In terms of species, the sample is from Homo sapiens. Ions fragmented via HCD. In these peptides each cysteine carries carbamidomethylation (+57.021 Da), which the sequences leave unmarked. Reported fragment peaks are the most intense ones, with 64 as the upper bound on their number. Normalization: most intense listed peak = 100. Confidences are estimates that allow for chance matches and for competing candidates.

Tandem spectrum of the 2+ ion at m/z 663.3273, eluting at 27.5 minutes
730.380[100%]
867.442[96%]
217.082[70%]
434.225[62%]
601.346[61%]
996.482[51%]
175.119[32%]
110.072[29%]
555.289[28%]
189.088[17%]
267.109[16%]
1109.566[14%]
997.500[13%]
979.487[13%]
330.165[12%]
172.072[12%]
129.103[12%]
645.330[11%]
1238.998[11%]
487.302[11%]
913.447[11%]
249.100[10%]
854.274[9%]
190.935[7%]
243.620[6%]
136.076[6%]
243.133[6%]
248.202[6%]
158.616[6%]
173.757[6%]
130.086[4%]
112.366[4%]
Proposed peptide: SELEHENAQLR 0.99
Calculated mass: 1324.6371 Da; Precursor error: +2.2 ppm; Bonds covered: 7 of 10; Protein match: Centrosomal protein of 78 kDa (CEP78, Q5JTW2); Position in protein: 485-495; Neutral mass: 1324.640 Da
Fragment matches:
730.380[100%] y6
867.442[96%] y7
217.082[70%] b2
434.225[62%] y7²⁺
601.346[61%] y5
996.482[51%] y8
175.119[32%] y1
110.072[29%] H immonium
555.289[28%] y9²⁺
189.088[17%] a2
267.109[16%] internal EH
1109.566[14%] y9
997.500[13%] unassigned
979.487[13%] unassigned
330.165[12%] b3
172.072[12%] unassigned
129.103[12%] unassigned
645.330[11%] unassigned
1238.998[11%] unassigned
487.302[11%] y4
913.447[11%] unassigned
249.100[10%] internal EH-H2O
854.274[9%] unassigned
190.935[7%] unassigned
243.620[6%] unassigned
136.076[6%] unassigned
243.133[6%] internal EL
248.202[6%] unassigned
158.616[6%] unassigned
173.757[6%] unassigned
130.086[4%] unassigned
112.366[4%] unassigned